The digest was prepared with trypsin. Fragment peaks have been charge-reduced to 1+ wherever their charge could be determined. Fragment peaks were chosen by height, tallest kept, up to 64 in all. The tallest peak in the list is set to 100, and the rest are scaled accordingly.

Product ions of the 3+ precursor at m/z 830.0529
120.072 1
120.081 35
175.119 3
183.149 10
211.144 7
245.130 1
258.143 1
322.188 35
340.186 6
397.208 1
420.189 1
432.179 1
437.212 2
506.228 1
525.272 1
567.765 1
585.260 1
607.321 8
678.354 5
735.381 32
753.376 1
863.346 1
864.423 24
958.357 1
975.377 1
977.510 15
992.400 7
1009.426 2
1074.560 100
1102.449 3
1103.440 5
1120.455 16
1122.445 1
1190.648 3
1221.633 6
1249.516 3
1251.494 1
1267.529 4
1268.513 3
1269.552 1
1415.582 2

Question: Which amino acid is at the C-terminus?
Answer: Arginine, written R.

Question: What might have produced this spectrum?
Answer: LGSENTC[Carbamidomethyl]TEQFFPLEGAGIDFR (0.99)

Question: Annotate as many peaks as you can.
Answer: {"1074.560": "y10", "120.081": "imm F", "322.188": "y2", "735.381": "y7", "864.423": "y8", "1120.455": "b10", "977.510": "y9", "183.149": "internal-PL-CO", "607.321": "y5", "211.144": "internal-PL", "992.400": "b9", "1221.633": "y11", "340.186": "internal-PLE", "678.354": "y6", "1103.440": "b10-NH3", "1267.529": "b11", "1102.449": "b10-H2O", "1249.516": "b11-H2O", "175.119": "y1", "437.212": "y3", "420.189": "y3-NH3", "397.208": "internal-PLEG", "863.346": "b8", "245.130": "internal-FP", "585.260": "b6-NH3", "975.377": "b9-NH3", "258.143": "b3", "506.228": "internal-TEQF"}